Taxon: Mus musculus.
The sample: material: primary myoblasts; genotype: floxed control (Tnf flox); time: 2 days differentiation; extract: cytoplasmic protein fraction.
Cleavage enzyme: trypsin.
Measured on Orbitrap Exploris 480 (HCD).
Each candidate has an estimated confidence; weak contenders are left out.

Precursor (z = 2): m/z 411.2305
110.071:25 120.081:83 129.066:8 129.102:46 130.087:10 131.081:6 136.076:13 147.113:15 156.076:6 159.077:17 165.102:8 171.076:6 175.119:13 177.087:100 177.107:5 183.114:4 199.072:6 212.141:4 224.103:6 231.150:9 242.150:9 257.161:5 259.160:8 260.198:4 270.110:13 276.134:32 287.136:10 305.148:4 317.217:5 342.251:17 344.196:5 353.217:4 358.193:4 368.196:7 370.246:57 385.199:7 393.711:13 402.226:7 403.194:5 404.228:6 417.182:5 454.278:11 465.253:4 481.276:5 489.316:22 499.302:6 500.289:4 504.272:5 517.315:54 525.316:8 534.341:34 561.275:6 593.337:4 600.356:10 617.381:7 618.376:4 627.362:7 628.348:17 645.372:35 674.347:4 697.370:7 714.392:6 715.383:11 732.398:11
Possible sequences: {"KAGIFQSA": "almost certain, 98%"}
Modified residues: none
Molecular formula: C37H60N10O11
Monoisotopic mass: 820.4443 Da
Cleavages seen: 5 of 7
Species: Mus musculus
Cleavage: one end was not made by the enzyme
Order taken from the database: K1-G3
Peak labels: 177.087 = y2, 305.148 = y3, 257.161 = b3, 370.246 = b4, 517.315 = b5, 259.160 = b5^2+, 645.372 = b6, 732.398 = b7, 159.077 = y2-H2O, 287.136 = y3-H2O, 183.114 = b2-NH3, 353.217 = b4-NH3, 499.302 = b5-H2O, 500.289 = b5-NH3, 627.362 = b6-H2O, 628.348 = b6-NH3, 714.392 = b7-H2O, 715.383 = b7-NH3, 358.193 = b7-NH3^2+, 342.251 = a4, 489.316 = a5, 617.381 = a6, 402.226 = p-H2O^2+, 129.066 = int. AG, 242.150 = int. AGI, 276.134 = int. FQ, 120.081 = Imm-F